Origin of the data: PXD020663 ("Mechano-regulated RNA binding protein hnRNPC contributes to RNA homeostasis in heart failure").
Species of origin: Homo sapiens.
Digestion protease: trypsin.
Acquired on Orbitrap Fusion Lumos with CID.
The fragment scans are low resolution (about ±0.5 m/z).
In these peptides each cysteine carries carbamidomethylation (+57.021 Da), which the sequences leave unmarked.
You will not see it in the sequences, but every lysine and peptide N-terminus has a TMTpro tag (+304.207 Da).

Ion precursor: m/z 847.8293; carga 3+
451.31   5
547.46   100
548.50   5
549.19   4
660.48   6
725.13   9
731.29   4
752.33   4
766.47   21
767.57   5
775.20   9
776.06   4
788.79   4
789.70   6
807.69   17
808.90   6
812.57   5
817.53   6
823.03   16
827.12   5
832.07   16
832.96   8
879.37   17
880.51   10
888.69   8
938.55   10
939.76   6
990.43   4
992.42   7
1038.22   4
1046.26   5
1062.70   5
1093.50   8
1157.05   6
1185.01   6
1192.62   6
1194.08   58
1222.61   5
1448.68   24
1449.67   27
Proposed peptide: LKGADPEETILN(-nh3)AFK
Conf.: fair
Other candidates: -
Neutral mass: 2540.466 Da
Assignments: {"547.46": "y7++ or b5++", "1448.68": "y10+ or b8+", "766.47": "b9-H2O++ or y4+", "879.37": "y5+", "832.07": "b10++", "823.03": "b10-H2O++", "880.51": "y5+ isotope", "725.13": "b8++ or y10++", "775.20": "b9++", "1093.50": "y7+ or b5+", "992.42": "y6+", "660.48": "b7++", "451.31": "y1+", "1222.61": "y8+", "1062.70": "y14++"}